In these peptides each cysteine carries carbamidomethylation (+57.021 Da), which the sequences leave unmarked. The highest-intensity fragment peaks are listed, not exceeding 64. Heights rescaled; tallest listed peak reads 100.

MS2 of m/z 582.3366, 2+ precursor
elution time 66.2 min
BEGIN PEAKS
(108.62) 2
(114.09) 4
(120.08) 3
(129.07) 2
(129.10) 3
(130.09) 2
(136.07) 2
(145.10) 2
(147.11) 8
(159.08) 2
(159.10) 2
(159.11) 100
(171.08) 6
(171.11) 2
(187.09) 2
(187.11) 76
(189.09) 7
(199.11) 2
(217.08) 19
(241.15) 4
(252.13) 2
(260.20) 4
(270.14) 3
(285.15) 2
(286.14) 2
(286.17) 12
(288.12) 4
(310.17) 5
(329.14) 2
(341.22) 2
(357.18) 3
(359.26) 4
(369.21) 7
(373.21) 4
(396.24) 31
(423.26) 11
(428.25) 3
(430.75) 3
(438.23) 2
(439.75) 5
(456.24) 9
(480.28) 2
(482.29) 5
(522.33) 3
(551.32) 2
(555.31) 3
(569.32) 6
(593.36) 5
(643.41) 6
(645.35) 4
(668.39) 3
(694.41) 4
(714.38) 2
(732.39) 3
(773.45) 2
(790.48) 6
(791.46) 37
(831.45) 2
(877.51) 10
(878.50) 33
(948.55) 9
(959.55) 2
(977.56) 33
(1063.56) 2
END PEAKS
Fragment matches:
ion	m/z
y1-H2O	129.10
y1-NH3	130.09
Imm-Y	136.07
y1	147.11
a2	159.11
int. AV	171.11
b2	187.11
int. PT	199.11
int. PTA-H2O	252.13
int. PTA	270.14
b3	286.17
y2	310.17
int. SPTA	357.18
int. PTAV	369.21
b4	373.21
y7²⁺	396.24
y3	423.26
y8-H2O²⁺	430.75
y8²⁺	439.75
y9-H2O²⁺	480.28
int. PTAVL	482.29
y4	522.33
y5	593.36
y6	694.41
y7-H2O	773.45
y7	791.46
y8	878.50
y9-H2O	959.55
y9	977.56
Possible peptides: {"SVVSPTAVLYK": "firm"}
PTMs: none | Elemental formula: C54H90N12O16 | Mass error: -1.0 ppm | Explained intensity: 74%
Probably co-isolated: TDASFNAVVLK/2 at m/z 582.82, with b2 217.08, y2 260.20, b3 288.12, y3 359.26, y6 643.41, y7 790.48, y8 877.51, y9 948.55

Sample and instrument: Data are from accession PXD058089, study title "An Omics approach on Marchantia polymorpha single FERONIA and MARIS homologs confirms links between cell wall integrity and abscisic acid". Organism: Marchantia polymorpha. Sample conditions: run type: fraction series; material: thallus with rhizoids; pooled conditions: Tak-1, Tak-2, Mpfer-1, Mpmri-1; extract: strong cation exchange fractionation; fraction: SCX fraction 5. Protease: trypsin. Fragment spectra were generated by HCD and measured on Q Exactive Plus.